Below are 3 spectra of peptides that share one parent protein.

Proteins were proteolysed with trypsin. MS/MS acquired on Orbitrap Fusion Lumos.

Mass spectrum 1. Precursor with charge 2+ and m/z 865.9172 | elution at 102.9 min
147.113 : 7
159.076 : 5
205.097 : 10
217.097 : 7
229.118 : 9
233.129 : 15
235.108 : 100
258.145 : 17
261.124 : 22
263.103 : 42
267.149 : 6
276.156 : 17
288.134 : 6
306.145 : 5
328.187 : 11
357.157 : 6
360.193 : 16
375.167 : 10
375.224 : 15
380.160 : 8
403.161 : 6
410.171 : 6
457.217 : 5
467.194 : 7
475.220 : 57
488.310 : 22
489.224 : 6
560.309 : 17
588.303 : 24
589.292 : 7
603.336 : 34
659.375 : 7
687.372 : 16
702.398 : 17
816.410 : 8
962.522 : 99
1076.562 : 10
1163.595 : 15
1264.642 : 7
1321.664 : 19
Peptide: DFFGTSNPYVDLVEK (99%)
Explained peaks: y1 (147.113) | y2 (276.156) | y3 (375.224) | y4 (488.310) | y5 (603.336) | y6 (702.398) | y8 (962.522) | y9 (1076.562) | y10 (1163.595) | y11 (1264.642) | y12 (1321.664) | b2 (263.103) | b3 (410.171) | b4 (467.194) | y2-18 (258.145) | a2 (235.108) | internal GT (159.076) | internal FG (205.097) | internal DL (229.118) | internal PY-28 (233.129) | internal PY (261.124) | internal FGT-18 (288.134) | internal FGT (306.145) | internal VDL (328.187) | internal PYV (360.193) | internal NPY (375.167) | internal PYVD (475.220) | internal PYVDL (588.303) | internal PYVDLV (687.372)

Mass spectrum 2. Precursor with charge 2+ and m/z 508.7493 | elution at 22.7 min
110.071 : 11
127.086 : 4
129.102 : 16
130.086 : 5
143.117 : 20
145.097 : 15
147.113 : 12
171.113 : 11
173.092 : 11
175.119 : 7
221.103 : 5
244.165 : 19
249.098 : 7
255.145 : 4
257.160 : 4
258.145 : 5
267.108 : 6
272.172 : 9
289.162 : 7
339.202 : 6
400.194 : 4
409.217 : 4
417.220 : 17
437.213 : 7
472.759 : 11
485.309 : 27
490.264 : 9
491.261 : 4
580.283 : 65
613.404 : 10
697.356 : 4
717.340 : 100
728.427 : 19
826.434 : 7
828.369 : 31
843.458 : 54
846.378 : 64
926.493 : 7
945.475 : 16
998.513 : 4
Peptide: AVEHYQGGR (99%)
Explained peaks: y1 (175.119) | y3 (289.162) | y4 (417.220) | y5 (580.283) | y6 (717.340) | y7 (846.378) | b2 (171.113) | b4 (437.213) | y4-17 (400.194) | y7-18 (828.369) | a2 (143.117) | a4 (409.217) | internal EH-18 (249.098) | internal EH (267.108) | imm(H) (110.071)

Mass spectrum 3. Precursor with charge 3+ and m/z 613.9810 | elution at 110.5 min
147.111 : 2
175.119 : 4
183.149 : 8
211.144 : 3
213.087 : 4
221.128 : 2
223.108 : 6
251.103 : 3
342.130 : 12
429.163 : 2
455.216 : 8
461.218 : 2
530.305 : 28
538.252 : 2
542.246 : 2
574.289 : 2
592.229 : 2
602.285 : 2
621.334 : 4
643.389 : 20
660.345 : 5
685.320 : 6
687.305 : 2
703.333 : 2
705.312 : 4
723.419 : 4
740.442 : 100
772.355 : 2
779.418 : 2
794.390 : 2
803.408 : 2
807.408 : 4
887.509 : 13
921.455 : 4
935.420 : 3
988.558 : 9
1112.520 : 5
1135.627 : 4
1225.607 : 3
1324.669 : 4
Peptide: YSPDELFTFPLGQGIR (99%)
Explained peaks: y1 (175.119) | y5 (530.305) | y6 (643.389) | y7 (740.442) | y8 (887.509) | y9 (988.558) | y10 (1135.627) | b2 (251.103) | b5 (592.229) | b6 (705.312) | y7-17 (723.419) | b6-18 (687.305) | b8-18 (935.420) | a2 (223.108) | internal PL-28 (183.149) | internal PL (211.144) | internal PD (213.087) | internal PDE (342.130) | internal SPDE (429.163) | internal PDEL (455.216) | internal PDELF (602.285) | internal PDELFT (703.333)

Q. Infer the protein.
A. J domain-containing protein (g.23900, A0A1B6F5N3, Cuerna arida).

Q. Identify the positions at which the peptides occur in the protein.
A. AVEHYQGGR (28-36), DFFGTSNPYVDLVEK (93-107), YSPDELFTFPLGQGIR (109-124).

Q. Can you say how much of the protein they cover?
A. 12%, that is 40 of 331 residues.